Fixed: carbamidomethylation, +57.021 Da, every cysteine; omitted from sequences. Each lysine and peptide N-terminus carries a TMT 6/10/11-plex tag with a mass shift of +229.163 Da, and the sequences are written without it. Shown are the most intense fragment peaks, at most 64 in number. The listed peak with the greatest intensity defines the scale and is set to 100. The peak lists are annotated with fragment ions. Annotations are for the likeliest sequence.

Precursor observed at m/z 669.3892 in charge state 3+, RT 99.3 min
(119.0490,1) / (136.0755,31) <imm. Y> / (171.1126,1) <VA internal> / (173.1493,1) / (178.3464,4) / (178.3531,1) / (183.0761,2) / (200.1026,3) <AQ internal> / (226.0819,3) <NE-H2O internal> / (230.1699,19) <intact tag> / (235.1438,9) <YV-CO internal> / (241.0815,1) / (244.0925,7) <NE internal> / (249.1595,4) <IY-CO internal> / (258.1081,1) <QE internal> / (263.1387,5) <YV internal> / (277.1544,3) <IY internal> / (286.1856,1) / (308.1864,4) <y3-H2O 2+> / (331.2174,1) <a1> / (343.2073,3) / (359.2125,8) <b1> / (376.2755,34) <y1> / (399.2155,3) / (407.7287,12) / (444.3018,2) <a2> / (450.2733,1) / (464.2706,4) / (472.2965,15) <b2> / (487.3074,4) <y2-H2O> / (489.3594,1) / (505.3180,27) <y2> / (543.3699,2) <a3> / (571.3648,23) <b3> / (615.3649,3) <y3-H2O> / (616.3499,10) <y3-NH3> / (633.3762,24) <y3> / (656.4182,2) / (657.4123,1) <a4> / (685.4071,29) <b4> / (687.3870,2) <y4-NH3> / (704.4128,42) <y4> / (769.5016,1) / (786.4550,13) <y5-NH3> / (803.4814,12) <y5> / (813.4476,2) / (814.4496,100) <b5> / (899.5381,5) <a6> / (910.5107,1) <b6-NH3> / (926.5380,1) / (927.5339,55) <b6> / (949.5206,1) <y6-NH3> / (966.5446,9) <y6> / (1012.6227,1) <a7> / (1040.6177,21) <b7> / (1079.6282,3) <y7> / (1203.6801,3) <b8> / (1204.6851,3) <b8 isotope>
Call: ELVNEIIYVAQEK
Probability correct: 99%
Runners-up: none in contention
Modifications: only the fixed ones; Explained intensity: 93%; Bonds covered: 12 of 12; Species: Homo sapiens

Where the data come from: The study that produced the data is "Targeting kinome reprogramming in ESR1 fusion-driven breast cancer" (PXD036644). Species in the dataset: Homo sapiens and Mus musculus. Experimental condition: material: patient-derived xenograft tumor; clinical group: ER-positive breast cancer; fraction: 05. Enzymatic digestion was performed using trypsin. Fragmentation was carried out by HCD, with LTQ Orbitrap as the instrument.